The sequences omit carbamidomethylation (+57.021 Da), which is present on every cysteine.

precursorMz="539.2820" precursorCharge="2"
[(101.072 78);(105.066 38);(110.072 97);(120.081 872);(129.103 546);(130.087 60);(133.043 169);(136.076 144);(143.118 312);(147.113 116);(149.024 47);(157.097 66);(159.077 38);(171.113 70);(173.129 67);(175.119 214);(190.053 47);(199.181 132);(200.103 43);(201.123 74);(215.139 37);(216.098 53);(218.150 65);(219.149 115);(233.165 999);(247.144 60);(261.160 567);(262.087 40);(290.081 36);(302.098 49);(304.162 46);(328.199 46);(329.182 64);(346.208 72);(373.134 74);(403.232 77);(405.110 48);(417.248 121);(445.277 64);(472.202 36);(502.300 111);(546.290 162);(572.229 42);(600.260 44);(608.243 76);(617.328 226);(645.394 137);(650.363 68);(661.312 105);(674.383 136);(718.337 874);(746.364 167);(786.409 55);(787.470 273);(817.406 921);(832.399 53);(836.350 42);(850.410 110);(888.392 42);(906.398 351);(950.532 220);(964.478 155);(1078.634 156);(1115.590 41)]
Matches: {"LFVGDEAQAK": 0.99}
PTMs: none
Calculated monoisotopic mass: 1076.5502 Da
Observed mass: 1076.549 Da
Order taken from the database: E6-A7
Interpreted peaks: 101.072 Q immonium, 120.081 F immonium, 129.103 y1-H2O, 130.087 y1-NH3, 147.113 y1, 157.097 int VG, 200.103 int AQ, 201.123 y2-NH3, 218.150 y2, 219.149 int FV-CO, 233.165 a2, 247.144 int FV, 261.160 b2, 302.098 int GDE, 328.199 y3-H2O, 329.182 y3-NH3, 346.208 y3, 373.134 int GDEA, 417.248 b4, 546.290 y5, 718.337 y7, 817.406 y8, 964.478 y9

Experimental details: Derived from Trypanosoma brucei. Recorded for this sample: material: cells; time: bloodstream form. The proteins underwent trypsin digestion. MS instrument: Q Exactive. Fragment m/z values are singly charged equivalents where a charge could be assigned, and as recorded otherwise.